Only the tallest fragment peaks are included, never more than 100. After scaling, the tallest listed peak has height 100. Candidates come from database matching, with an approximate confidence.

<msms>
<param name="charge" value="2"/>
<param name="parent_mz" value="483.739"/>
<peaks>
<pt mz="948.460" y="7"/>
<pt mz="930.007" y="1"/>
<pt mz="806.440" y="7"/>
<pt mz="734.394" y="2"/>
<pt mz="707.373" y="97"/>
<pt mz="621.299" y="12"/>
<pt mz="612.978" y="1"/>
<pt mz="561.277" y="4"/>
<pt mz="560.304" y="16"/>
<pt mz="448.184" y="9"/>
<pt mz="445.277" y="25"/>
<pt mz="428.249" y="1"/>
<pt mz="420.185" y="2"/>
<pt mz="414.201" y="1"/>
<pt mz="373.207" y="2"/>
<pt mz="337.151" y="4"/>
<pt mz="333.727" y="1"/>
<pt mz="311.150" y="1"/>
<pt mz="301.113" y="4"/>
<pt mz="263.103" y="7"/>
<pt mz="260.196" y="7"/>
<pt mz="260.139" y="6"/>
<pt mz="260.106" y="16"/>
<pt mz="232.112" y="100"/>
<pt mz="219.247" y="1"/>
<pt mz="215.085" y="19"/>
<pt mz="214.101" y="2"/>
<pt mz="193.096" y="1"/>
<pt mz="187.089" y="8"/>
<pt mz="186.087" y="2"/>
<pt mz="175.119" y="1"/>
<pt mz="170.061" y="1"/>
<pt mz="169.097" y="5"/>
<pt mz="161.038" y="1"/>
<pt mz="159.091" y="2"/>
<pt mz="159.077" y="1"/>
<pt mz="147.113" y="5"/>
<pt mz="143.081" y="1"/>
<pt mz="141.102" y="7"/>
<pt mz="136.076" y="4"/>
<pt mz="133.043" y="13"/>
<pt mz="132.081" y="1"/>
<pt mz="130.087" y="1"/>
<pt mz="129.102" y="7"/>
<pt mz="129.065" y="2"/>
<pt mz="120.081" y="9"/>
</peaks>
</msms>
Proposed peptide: C(cam)VFDGQLK
Est. probability: 0.99
Elemental formula: C42H67N11O13S
Matched intensity: 76%
Backbone bonds with an ion: 6 of 7
Order not shown by the fragments: G5-Q6
Fragment annotation: 120.081 (imm. F); 129.102 (y1-H2O); 130.087 (y1-NH3); 133.043 (a1); 147.113 (y1); 186.087 (internal GQ); 232.112 (a2); 260.106 (b2); 260.196 (y2); 263.103 (internal FD); 301.113 (internal DGQ); 414.201 (internal DGQL); 428.249 (y4-NH3); 445.277 (y4); 448.184 (internal FDGQ); 560.304 (y5); 707.373 (y6); 806.440 (y7)

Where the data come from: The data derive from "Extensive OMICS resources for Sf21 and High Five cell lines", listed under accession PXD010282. Species in the dataset: Spodoptera frugiperda and Trichoplusia ni. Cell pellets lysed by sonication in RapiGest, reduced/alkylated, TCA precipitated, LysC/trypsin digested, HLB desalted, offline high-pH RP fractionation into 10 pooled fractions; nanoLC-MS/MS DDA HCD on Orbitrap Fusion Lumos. The sample: strain: High Five; material: cells; extract: tryptic peptides, high pH reversed-phase prefractionated; method: MaxQuant Andromeda peak list, HCD FTMS. The peptides result from digestion with trypsin. The software merged each recognised isotope cluster into one peak at charge 1.